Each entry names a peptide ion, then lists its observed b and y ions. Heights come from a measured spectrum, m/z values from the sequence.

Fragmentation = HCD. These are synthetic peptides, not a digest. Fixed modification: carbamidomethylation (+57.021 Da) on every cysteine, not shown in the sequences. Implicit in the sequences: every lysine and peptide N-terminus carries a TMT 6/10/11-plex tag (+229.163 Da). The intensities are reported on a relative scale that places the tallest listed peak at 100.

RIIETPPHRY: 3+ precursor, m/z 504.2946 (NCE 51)
182.08 10 y1
193.64 100 b1^2+
250.18 23 b2^2+
286.65 7 y4^2+
306.72 33 b3^2+
338.18 30 y2
371.24 91 b4^2+
386.27 49 b1
421.77 52 b5^2+
475.24 22 y3
499.36 10 b2
563.31 15 y9^2+
572.29 74 y4
612.44 13 b3
669.35 26 y5
741.48 28 b4

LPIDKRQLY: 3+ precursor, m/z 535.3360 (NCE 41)
182.08 10 y1
295.17 4 y2
343.25 99 b1
440.31 6 b2
468.80 100 y5^2+
513.34 16 b5^2+
526.31 4 y6^2+
553.39 11 b3
579.32 3 y4
591.39 9 b6^2+
631.38 59 y8^2+
668.42 64 b4
936.58 7 y5
1051.61 4 y6
1164.69 3 y7
1261.75 10 y8

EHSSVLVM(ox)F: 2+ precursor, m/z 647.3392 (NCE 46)
166.09 45 y1
313.12 15 y2
335.67 34 b4^2+
359.21 55 b1
385.21 4 b5^2+
496.27 64 b2
583.30 48 b3
624.34 4 y5
670.34 100 b4
769.40 57 b5
882.49 15 b6

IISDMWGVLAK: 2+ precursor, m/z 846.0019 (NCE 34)
343.25 100 b1
376.28 67 y1
447.31 58 y2
456.34 50 b2
543.37 17 b3
560.40 58 y3
658.40 100 b4
659.47 8 y4
716.49 58 y5
789.44 42 b5
902.57 33 y6
975.52 25 b6
1032.54 33 b7
1033.61 42 y7
1131.61 33 b8
1148.63 8 y8
1235.67 33 y9
1244.69 25 b9
1315.73 17 b10
1348.75 42 y10

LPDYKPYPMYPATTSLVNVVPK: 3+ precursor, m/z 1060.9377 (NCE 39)
343.25 28 b1
376.28 12 y1
473.33 100 y2
538.33 10 b5^2+
555.33 17 b3
572.40 15 y3
586.86 2 b6^2+
668.39 24 b7^2+
671.47 4 y4
716.92 3 b8^2+
718.40 3 b4
782.44 20 b9^2+
785.51 7 y5
863.97 21 b10^2+
884.58 5 y6
912.49 1 b11^2+
948.01 5 b12^2+
998.54 2 b13^2+
1049.06 1 b14^2+
1075.66 8 b5
1092.58 2 b15^2+
1198.65 1 b17^2+
1255.67 1 b18^2+
1335.77 5 b7
1454.88 2 y12
1563.86 1 b9
1726.93 2 b10

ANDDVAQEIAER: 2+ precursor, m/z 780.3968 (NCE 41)
175.12 82 y1
301.21 23 b1
304.16 8 y2
373.20 1 y6^2+
375.20 13 y3
408.71 2 y7^2+
415.25 12 b2
488.28 31 y4
530.28 31 b3
617.33 6 y5
645.30 100 b4
744.37 42 b5
745.38 17 y6
815.41 31 b6
816.42 21 y7
915.49 35 y8
943.47 14 b7
1030.52 15 y9
1072.51 13 b8
1145.54 3 y10
1185.59 2 b9
1259.59 4 y11

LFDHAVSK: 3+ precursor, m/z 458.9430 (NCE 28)
343.25 1 b1
371.71 100 b4^2+
376.28 10 y1
385.74 5 y5^2+
407.23 57 b5^2+
456.76 10 b6^2+
463.31 65 y2
490.32 2 b2
500.28 2 b7^2+
562.38 53 y3
605.35 45 b3
633.41 21 y4
742.41 5 b4
813.45 1 b5